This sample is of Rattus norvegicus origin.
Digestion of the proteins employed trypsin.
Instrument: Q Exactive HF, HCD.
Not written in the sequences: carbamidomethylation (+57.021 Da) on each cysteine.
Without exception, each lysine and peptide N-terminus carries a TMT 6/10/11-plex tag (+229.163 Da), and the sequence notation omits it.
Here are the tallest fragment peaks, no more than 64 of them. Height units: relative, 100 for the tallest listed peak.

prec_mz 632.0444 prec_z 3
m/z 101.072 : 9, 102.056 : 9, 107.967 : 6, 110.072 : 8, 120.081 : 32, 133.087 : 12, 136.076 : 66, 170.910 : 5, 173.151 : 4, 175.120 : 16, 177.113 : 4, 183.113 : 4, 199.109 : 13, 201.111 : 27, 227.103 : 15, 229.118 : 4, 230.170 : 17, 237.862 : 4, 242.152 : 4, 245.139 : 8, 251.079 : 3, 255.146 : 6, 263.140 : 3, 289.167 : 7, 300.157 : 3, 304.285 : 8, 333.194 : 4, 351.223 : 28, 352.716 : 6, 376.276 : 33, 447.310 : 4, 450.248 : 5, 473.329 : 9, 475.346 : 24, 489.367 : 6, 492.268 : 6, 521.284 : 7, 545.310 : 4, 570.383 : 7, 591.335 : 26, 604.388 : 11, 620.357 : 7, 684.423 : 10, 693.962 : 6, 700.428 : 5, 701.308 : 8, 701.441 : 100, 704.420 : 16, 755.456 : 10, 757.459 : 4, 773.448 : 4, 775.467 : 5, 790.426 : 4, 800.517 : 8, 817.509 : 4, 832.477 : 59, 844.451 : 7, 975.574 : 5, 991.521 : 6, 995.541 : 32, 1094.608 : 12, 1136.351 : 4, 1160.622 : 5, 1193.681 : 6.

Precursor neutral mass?
Multiplying (m/z − 1.00728) by 3 gives a neutral mass of 1893.111 Da.

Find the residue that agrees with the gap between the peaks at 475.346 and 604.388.
The gap comes to 129.042. The residue that fits is glutamate (E), residue mass 129.043.

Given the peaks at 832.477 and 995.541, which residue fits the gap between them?
Gap 163.064: tyrosine (Y), residue mass 163.063.

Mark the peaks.
101.072 = immonium Q; 102.056 = immonium E; 120.081 = immonium F; 136.076 = immonium Y; 199.109 = int. PE-CO; 227.103 = int. PE; 229.118 = int. EV; 230.170 = whole tag; 242.152 = int. LQ; 263.140 = int. YV; 351.223 = y4++; 376.276 = y1; 475.346 = y2; 492.268 = b2; 591.335 = b3; 604.388 = y3; 684.423 = y4-NH3; 701.441 = y4; 704.420 = b4; 800.517 = y5; 832.477 = b5; 995.541 = b6; 1094.608 = b7; 1193.681 = b8

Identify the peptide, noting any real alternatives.
* FN[Deamidated]VLQYVVPEVK: 0.98